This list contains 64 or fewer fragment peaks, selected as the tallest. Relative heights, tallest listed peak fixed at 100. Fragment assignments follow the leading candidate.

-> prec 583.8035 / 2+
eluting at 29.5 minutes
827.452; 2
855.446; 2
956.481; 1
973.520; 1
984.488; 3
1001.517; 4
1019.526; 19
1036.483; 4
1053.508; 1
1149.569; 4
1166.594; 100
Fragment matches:
mz,ion
855.45,b7-NH3
973.52,a8
984.49,b8-NH3
1001.52,b8
1036.48,y8-NH3
1053.51,y8
1166.59,prec
Top hit: LPRREGYEF (fairly high, 90%)
Molecular formula: C53H79N15O15; Calculated mass: 1165.5880 Da; Precursor mass error: +3.8 ppm; Precursor neutral mass: 1165.592 Da; Stretches of unproven order: P2-E8

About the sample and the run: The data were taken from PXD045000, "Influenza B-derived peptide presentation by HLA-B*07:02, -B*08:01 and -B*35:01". The specimen is from Homo sapiens. No digest: the peptides were measured without adding a protease. Measurements were performed with Q Exactive as the instrument.